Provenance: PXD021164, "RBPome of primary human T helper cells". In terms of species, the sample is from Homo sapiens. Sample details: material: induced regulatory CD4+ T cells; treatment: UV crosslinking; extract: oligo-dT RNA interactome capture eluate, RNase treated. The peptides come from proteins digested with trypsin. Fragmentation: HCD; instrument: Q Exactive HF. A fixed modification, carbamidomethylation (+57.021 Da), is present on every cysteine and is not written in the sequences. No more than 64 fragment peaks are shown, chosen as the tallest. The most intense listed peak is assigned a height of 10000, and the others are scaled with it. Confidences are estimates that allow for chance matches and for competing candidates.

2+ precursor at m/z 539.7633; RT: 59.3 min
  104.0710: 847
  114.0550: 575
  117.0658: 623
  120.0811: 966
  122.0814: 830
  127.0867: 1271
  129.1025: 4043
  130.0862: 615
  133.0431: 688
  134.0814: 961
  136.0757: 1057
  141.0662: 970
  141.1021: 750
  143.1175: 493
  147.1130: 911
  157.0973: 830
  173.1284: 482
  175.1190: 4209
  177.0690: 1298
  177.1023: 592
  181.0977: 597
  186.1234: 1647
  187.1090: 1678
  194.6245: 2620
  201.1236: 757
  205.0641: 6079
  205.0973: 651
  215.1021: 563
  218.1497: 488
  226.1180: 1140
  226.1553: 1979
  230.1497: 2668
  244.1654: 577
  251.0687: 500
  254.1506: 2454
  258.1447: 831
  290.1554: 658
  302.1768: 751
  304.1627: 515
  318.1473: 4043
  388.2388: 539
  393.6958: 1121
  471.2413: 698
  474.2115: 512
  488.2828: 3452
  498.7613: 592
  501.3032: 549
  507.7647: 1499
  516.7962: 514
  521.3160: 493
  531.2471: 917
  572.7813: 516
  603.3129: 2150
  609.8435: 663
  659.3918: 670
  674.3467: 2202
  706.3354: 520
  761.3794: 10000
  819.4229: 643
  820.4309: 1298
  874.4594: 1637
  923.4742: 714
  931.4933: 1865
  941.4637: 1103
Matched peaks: y1 +R at 175.1190 | y2 +E at 304.1627 | y4 +AL at 488.2828 | y5 +D at 603.3129 | y6 +A at 674.3467 | y7 +S at 761.3794 | y8 +L at 874.4594 | y9 +G at 931.4933 | b2 +M(+15.99)G at 205.0641 | b3 +L at 318.1473 | b2-CH4SO at 141.0662 | b3-CH4SO at 254.1506 | a2 at 177.0690 | a3 at 290.1554 | prec-CH4SO^2+ at 507.7647 | prec-NH3^2+ at 531.2471 | LS-CO internal at 173.1284 | LS internal at 201.1236 | GLS internal at 258.1447
Leading candidate: M(+15.99)GLSADALER, near certain
PTMs: oxidation on M1 | Molecular formula: C43H75N13O17S | Monoisotopic mass: 1077.5125 Da | Mass error: -0.4 ppm | Matched intensity: 52% | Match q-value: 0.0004 | Protein: Protein mono-ADP-ribosyltransferase PARP12 (PARP12, Q9H0J9) | Species: Homo sapiens | Measured neutral mass: 1077.512 Da | Order not shown by the fragments: A7-L8